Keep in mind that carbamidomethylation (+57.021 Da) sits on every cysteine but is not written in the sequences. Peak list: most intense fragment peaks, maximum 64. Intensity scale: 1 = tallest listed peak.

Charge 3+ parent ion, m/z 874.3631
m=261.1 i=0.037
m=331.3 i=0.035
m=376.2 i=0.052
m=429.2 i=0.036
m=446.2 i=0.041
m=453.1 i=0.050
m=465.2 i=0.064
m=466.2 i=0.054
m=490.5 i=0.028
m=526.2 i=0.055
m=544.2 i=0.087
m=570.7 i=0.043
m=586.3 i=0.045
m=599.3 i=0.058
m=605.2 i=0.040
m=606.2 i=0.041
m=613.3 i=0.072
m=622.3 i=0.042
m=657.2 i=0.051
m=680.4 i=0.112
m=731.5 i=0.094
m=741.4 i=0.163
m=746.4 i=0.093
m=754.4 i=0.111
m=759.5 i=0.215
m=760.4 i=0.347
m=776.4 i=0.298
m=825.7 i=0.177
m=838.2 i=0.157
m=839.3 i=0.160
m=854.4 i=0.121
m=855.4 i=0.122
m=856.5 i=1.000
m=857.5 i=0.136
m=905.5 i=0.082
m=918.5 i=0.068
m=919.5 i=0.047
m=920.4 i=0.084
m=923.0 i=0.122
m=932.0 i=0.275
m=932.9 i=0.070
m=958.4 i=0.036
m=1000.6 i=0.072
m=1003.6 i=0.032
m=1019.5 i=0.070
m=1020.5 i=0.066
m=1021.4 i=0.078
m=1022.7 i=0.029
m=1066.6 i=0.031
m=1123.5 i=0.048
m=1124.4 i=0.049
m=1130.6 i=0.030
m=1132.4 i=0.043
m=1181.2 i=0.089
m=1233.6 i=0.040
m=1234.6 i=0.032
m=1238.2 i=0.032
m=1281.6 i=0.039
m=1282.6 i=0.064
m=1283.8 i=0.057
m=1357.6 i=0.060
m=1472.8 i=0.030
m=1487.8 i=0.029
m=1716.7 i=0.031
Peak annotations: 376.2 -> y4, 622.3 -> b5, 731.5 -> a6, 759.5 -> b6, 856.5 -> b7, 857.5 -> b7 M+1, 905.5 -> y9, 923.0 -> y18-H2O++, 932.0 -> y18++, 1181.2 -> b21++, 1238.2 -> b23++, 1357.6 -> b12, 1472.8 -> b13, 1716.7 -> b15
ID: YDEITHPPSTTDDEN[Deamidated]GDKNDN[Deamidated]GGK [0.85]
Modified residues: deamidation on N15 and deamidation on N21
Molecular formula: C106H157N29O49
Matched intensity: 37%
Bonds covered: 9 of 23
Protein: SWI/SNF complex subunit SWI3 (SWI3, P32591)
Precursor neutral mass: 2620.067 Da

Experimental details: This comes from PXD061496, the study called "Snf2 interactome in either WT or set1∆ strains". The sample was sourced from Saccharomyces cerevisiae. The study asks whether the histone H3K4 methyltransferase complex SET1C/COMPASS interacts with and methylates the SWI/SNF remodeler subunit Snf2 in vivo. GFP-tagged Snf2 was affinity-purified with GFP nanobodies from wild-type and set1 deletion yeast strains (three biological replicates each, plus untagged controls), and co-purifying proteins and modifications were identified by LC-MS/MS. The sample: material: Snf2-GFP affinity purification; extract: GFP nanobody pull-down, in-gel trypsin digest. Peptides were produced with trypsin as the protease. These spectra were measured on Orbitrap Fusion. Low-resolution MS/MS; allow 0.5 m/z on fragment masses.